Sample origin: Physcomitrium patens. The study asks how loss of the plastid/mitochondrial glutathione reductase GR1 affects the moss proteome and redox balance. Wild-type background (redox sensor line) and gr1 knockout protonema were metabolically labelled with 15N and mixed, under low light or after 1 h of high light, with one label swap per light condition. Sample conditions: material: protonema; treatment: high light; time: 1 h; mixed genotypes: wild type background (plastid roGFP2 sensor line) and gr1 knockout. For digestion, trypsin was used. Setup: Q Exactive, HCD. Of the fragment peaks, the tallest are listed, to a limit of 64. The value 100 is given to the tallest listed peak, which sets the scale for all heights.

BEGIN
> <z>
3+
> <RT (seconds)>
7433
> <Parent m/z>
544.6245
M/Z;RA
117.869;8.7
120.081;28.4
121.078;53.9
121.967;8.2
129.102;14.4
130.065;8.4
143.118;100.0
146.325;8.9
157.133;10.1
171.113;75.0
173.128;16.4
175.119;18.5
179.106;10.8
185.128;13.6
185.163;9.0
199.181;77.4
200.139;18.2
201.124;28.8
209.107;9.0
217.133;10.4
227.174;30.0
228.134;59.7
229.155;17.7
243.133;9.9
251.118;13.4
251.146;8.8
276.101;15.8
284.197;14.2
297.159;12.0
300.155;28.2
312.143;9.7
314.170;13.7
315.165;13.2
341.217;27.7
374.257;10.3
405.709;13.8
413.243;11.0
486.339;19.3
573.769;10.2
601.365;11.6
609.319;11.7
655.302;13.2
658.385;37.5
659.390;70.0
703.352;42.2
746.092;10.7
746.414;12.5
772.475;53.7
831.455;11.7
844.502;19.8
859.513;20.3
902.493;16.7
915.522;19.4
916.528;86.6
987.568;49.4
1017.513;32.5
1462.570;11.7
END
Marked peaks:
y1 +R 175.119
y7 831.455
y8 +A 902.493
y9 +D 1017.513
y11²⁺ +SI 609.319
y13²⁺ +GM 703.352
b2 +II 227.174
b3 +G 284.197
a2 199.181
Potential peptides:
* IIGMSIDATGKPC[Carbamidomethyl]LR: 0.99
Chemical formula: C69H122N20O21S2; Precursor mass error: -1.1 ppm; From protein: Glycine cleavage system P protein (LOC112293875, A9RLL8)
Likely interfering peptide: VAGSLGDLVVR (2+, m/z 543.32): b2 171.113, b3 228.134, b4 315.165, y4 486.339, y5 601.365, y6 658.385, y9 915.522